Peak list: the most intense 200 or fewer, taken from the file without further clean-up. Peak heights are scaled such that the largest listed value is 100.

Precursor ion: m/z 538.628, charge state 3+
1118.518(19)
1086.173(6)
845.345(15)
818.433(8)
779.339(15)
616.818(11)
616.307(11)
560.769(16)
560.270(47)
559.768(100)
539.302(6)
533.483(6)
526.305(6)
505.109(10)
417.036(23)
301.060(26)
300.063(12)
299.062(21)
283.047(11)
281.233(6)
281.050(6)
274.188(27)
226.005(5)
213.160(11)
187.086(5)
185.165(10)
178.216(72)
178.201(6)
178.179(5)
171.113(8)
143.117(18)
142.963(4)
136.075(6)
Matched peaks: 274.188 y2 +VR, 779.339 y6, 1118.518 y8 +PK[GG], 559.768 y8^2+, 616.307 y9^2+ +L, 171.113 b2 +GL, 143.117 a2, 185.165 internal LV-CO, 213.160 internal LV, 845.345 internal PK[GG]TEC[Carbamidomethyl]D, 560.270 y8^2+ iso1, 560.769 y8^2+ iso2
Sequence: GLVLLPK[GG]TEC[Carbamidomethyl]DVR 90%
Modifications: a diglycine remnant of ubiquitin on K7 and carbamidomethylation on C10
Chemical formula: C69H120N20O22S
Monoisotopic mass: 1612.8607 Da
Share of listed intensity explained: 53%
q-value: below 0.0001
From protein: Coronin-7 (CORO7, P57737)
Location: 781-793
Organism: Homo sapiens
Observed mass: 1612.862 Da
Residues the ladder does not order: G1-L2, V3-L4, P6-K7, T8-D11, V12-R13

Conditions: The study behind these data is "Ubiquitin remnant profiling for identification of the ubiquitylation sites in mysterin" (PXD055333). Derived from Homo sapiens. Experimental condition: strain: HEK293T; material: cells; extract: K-ε-GG ubiquitin remnant peptide enrichment. The digesting enzyme was trypsin. The instrument in this experiment was Orbitrap Fusion Lumos; ions were fragmented by HCD.